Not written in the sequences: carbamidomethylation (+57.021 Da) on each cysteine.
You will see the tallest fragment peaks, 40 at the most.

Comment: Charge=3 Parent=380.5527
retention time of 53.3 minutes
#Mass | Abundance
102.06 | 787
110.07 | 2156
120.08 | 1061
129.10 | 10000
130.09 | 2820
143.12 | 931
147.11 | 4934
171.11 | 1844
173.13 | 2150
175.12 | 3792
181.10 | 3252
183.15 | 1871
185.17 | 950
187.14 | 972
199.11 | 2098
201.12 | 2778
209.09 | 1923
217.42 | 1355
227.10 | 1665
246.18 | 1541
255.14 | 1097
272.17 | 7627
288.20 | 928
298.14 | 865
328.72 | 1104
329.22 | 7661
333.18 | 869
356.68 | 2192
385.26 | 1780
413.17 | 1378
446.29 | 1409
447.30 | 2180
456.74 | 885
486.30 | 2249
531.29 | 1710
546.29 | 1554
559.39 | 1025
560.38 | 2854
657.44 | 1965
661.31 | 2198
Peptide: LKPEADTLPR, about even, 60%
Peak annotations:
mz,ion
272.17,y2
175.12,y1
486.30,y4
385.26,y3
255.14,y2-NH3
102.06,immonium E

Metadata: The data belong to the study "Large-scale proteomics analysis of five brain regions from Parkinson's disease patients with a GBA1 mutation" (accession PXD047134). Taxonomy: Homo sapiens. Recorded for this sample: material: brain tissue; clinical group: control. Peptides were generated by digestion with trypsin. Data were collected with HCD fragmentation on Q Exactive HF.